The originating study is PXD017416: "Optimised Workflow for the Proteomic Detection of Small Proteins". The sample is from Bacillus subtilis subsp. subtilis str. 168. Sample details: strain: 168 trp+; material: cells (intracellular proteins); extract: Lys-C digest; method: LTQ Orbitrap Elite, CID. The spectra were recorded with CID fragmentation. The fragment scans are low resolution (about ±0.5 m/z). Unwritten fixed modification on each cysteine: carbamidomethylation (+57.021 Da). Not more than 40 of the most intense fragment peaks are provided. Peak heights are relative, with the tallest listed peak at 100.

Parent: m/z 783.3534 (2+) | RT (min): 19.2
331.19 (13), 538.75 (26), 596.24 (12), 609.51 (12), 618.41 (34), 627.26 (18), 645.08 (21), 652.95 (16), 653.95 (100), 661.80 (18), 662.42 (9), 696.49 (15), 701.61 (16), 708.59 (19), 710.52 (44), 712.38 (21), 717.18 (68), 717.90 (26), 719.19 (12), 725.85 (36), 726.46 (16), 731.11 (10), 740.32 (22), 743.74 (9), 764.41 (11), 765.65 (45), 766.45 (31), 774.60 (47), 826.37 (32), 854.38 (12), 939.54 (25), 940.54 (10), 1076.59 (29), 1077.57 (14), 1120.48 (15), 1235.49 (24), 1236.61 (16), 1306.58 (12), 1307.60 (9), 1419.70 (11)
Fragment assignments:
331.19	y_3
538.75	y_9(2+)
596.24	y_10(2+)
618.41	b_10(2+)
627.26	b_5
652.95	y_11-18(2+)
653.95	b_11(2+)
661.80	y_11(2+)
710.52	b_12(2+)
712.38	y_6
725.85	y_12(2+)
740.32	b_6
774.60	p-18(2+)
826.37	y_7
854.38	b_7
939.54	y_8
940.54	y_8 isotope
1076.59	y_9
1077.57	y_9 isotope
1120.48	b_9
1235.49	b_10
1236.61	b_10 isotope
1306.58	b_11
1307.60	b_11 isotope
1419.70	b_12
Likeliest peptide: DQMDHLNHEDALK (prob. 99%)
Modified residues: none | Calculated mass: 1564.6940 Da | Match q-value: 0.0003 | Source protein: Uncharacterized protein YvyF (yvyF, P39807) | Organism: Bacillus subtilis | Observed mass: 1564.692 Da | Residues the ladder does not order: H8-E9